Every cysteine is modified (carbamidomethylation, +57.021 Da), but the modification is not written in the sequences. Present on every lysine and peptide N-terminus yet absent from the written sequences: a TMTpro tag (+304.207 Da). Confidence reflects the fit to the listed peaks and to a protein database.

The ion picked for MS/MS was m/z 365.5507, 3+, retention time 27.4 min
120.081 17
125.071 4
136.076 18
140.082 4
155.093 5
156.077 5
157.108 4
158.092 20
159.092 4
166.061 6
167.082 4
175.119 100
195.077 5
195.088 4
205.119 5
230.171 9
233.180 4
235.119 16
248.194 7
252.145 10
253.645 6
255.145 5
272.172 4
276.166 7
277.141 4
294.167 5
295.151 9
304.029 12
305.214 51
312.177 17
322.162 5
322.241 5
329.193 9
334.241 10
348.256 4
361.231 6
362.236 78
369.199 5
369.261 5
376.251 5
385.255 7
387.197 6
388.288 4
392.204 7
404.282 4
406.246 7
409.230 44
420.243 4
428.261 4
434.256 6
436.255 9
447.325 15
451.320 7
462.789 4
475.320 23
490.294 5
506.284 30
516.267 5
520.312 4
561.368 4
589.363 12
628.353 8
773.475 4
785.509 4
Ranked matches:
1) GLNPPHR (high, 99%)
PTMs: only the fixed ones | Precursor error: -1.3 ppm | Explained intensity: 63% | Bonds covered: 6 of 6 | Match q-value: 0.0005 | Neutral mass: 1093.630 Da
Fragment matches: 157.11 y_1-H2O, 158.09 y_1-NH3, 175.12 y_1, 205.12 y_3^2, 235.12 int PH, 253.65 y_4^2, 294.17 y_2-H2O, 295.15 y_2-NH3, 305.21 tag ion, 312.18 y_2, 334.24 a_1, 362.24 b_1, 392.20 y_3-NH3, 409.23 y_3, 447.33 a_2, 475.32 b_2, 506.28 y_4, 561.37 a_3, 589.36 b_3

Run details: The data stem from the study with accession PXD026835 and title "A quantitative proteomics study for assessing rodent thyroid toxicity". The biological source of the sample is Rattus norvegicus. Protease used: trypsin. Fragmentation was carried out by HCD, with Q Exactive HF as the instrument.